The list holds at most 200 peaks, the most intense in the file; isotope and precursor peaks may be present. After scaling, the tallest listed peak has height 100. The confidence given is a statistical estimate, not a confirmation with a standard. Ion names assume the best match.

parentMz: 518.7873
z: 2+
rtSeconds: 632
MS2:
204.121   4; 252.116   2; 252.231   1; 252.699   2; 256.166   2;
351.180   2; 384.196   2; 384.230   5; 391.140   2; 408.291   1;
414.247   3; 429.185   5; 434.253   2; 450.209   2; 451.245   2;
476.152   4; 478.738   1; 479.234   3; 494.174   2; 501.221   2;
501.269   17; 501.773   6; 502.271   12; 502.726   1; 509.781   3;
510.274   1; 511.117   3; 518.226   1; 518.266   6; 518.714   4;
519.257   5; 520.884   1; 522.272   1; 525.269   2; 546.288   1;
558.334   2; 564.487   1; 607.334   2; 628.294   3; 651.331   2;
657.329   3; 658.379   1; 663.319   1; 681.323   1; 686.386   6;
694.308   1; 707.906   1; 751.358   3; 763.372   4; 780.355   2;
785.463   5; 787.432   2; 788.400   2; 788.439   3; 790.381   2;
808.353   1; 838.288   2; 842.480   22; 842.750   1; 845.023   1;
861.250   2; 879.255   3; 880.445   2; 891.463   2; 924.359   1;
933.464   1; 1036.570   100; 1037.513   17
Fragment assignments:
- 558.334: y5
- 686.386: y6 +Q
- 785.463: y7 +V
- 842.480: y8 +G
- 351.180: b4
- 479.234: b5 +Q
- 509.781: precursor-H2O 2+
- 510.274: precursor-NH3 2+
Proposed sequence: GHGVQGVVQR
Confidence: 90%
Modified residues: none | Molecular formula: C43H73N17O13 | Intensity explained: 14% | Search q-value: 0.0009 | Order taken from the database: G1-H2, G6-R10

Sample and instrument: Cleaved with trypsin. Data acquired on Q Exactive.